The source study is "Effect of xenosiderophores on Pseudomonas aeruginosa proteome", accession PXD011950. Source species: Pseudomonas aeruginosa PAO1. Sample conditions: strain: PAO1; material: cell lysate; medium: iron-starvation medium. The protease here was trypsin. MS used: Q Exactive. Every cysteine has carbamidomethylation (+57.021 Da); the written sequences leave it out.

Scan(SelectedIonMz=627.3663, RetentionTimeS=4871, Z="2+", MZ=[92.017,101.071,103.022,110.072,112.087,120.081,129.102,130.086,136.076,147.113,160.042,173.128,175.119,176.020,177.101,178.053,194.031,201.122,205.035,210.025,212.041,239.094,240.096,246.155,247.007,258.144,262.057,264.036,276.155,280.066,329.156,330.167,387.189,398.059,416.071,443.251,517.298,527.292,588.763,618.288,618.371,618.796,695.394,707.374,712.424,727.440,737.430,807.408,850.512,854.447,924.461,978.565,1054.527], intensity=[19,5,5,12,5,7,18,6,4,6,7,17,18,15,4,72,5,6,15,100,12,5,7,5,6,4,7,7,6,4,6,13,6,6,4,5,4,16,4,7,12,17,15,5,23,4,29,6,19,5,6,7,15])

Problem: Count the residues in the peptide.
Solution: A total of 11 residues.

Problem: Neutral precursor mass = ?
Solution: Subtract 1.00728 from the m/z and multiply the result by 2: 1252.718 Da.

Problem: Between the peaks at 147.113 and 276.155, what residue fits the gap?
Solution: The gap comes to 129.042. The residue that fits is glutamate (E), residue mass 129.043.

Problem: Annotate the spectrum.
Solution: 147.113: y1; 276.155: y2; 517.298: y4; 727.440: y6; 527.292: b5; 737.430: b7; 850.512: b8; 978.565: b9; 129.102: y1-H2O; 130.086: y1-NH3; 258.144: y2-H2O; 387.189: y3-NH3; 101.071: immonium Q; 112.087: immonium R-NH3

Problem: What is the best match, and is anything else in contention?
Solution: RAEGIPLLQEK (prob. 0.99)

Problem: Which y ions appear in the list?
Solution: y1, y2, y4 and y6.

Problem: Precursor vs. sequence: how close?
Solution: Referenced to the computed m/z of 627.3642, the error is +3.3 ppm.

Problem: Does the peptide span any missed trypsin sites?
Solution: 1, after R1.

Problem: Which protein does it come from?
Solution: 2-methylcitrate dehydratase (prpD, Q9I5E6), residues 443 to 453.